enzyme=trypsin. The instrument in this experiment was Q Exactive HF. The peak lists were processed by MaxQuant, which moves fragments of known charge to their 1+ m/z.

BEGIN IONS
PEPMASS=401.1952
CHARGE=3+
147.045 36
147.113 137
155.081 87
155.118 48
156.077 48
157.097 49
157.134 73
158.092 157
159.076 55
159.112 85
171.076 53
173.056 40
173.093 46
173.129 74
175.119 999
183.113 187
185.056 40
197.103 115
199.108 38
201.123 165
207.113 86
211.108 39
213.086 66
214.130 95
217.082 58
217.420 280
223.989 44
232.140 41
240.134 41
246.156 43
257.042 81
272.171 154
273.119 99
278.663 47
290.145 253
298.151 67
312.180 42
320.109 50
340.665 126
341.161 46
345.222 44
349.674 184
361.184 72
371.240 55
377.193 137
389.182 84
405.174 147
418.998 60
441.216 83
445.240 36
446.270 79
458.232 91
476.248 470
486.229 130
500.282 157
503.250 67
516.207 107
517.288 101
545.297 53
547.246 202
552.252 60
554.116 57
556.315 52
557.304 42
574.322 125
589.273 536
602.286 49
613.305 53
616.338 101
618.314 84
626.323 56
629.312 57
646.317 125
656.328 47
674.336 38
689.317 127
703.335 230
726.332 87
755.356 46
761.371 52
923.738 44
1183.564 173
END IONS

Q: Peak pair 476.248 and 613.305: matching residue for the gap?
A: The gap equals 137.057 and corresponds to histidine (H), which has a residue mass of 137.059.

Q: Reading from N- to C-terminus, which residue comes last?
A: That is arginine (R).

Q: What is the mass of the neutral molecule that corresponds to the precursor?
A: The expression (m/z − 1.00728) × 3 evaluates to 1200.564 Da.

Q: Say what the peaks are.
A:
* 158.09 = y1-17
* 175.12 = y1
* 197.10 = b2-17
* 214.13 = b2
* 273.12 = y2-17
* 290.15 = y2
* 298.15 = y5-18^2+
* 377.19 = b3
* 458.23 = y4-18
* 476.25 = y4
* 589.27 = b5
* 613.31 = y5
* 726.33 = b6

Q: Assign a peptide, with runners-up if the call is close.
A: GRYPDHSVDR (0.99)